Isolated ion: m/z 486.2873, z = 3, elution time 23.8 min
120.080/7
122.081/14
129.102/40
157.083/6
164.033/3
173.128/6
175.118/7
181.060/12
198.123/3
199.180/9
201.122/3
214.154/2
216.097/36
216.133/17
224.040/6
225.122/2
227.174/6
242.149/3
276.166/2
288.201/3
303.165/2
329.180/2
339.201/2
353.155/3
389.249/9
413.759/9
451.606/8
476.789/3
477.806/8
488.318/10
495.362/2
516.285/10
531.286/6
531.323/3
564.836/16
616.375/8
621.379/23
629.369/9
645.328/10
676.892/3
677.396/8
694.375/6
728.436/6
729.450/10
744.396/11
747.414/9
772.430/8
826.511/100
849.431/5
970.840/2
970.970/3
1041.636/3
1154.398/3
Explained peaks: 826.51 y7, 216.10 b2, 621.38 y11++, 216.13 internal-SK, 564.84 y10++, 488.32 y4, 413.76 y7++, 389.25 y3, 616.38 y5, 477.81 y8++, 175.12 y1, 173.13 internal-LS-CO, 676.89 y12-NH3++, 1041.64 y9, 198.12 internal-SK-H2O, 242.15 internal-QL, 201.12 internal-LS, 303.17 internal-SSK, 214.15 internal-QL-CO, 329.18 b3, 339.20 internal-PLQ, 276.17 y2
Plausible peptides:
  SQLSSKPLQVLTR [0.99]
Theoretical neutral mass: 1455.8409 Da
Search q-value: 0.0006
Protein match: Uncharacterized protein (SS50377_15588, V6LUV1)
Observed mass: 1455.840 Da

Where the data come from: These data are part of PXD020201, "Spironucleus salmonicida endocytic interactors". Source organism: Spironucleus salmonicida. Native anti-HA co-immunoprecipitation from wild-type and HA-CHC transgenic S. salmonicida trophozoites without cross-linking; SDS-PAGE, Instant blue staining, in-gel trypsin digestion; label-free LC-MS/MS on Orbitrap Fusion Lumos; Scaffold spectral-count filtering. Experimental condition: extract: native anti-HA co-immunoprecipitation eluate. Digestion of the proteins employed trypsin. MS used: Orbitrap Fusion Lumos.